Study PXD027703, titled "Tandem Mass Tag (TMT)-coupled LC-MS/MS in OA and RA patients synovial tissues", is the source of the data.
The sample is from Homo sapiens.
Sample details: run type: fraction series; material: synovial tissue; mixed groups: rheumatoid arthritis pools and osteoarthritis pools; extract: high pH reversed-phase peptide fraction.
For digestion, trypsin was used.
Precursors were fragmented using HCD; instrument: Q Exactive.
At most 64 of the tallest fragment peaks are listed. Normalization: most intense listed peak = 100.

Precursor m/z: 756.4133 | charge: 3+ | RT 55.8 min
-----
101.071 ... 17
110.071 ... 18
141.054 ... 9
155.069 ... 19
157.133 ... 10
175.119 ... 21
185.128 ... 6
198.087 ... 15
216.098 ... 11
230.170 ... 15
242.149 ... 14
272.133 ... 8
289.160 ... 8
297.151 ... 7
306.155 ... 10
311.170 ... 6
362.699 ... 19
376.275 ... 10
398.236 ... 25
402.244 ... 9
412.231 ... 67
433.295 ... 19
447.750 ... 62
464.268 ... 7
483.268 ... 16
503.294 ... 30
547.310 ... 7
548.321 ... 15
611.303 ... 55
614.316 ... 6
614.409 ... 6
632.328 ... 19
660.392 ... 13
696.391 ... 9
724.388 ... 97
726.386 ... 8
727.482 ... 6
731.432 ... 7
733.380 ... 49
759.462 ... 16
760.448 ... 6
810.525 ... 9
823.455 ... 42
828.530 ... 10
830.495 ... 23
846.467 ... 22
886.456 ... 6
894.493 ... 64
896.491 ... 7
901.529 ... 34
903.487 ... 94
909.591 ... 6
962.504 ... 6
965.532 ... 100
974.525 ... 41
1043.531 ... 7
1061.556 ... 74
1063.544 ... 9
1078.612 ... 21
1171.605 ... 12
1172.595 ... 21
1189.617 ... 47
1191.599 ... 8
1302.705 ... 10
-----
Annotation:
y1: 175.119
y2: 289.160
y3: 402.244
y4: 503.294
y5: 632.328
y6: 733.380
y7: 846.467
y8: 903.487
y9: 974.525
y10: 1061.556
y11: 1189.617
y12: 1302.705
b2: 464.268
b3: 611.303
b4: 724.388
b5: 823.455
b6: 894.493
b7: 965.532
b8: 1078.612
y2-NH3: 272.133
y8-NH3: 886.456
y11-H2O: 1171.605
y11-NH3: 1172.595
b3-CH4SO: 547.310
b4-CH4SO: 660.392
b5-CH4SO: 759.462
b6-CH4SO: 830.495
b7-CH4SO: 901.529
a4: 696.391
int(AI-CO): 157.133
int(AI): 185.128
int(QS-H2O): 198.087
int(QS): 216.098
int(IQ): 242.149
immonium Q: 101.071
tag ion: 230.170
Putative peptide: (+229.16)-FSM(+15.99)LVAAIQSAGLTETLNR [0.99]
Modified residues: a TMT 6/10/11-plex tag on the N-terminus and oxidation on M3
Elemental formula: C96[13C]4H168N25[15N]O31S
Calculated monoisotopic mass: 2266.2194 Da
Precursor mass error: -0.6 ppm
Protein: Transforming growth factor-beta-induced protein ig-h3 (TGFBI, Q15582)
Protein positions: 515-533
Taxon: Homo sapiens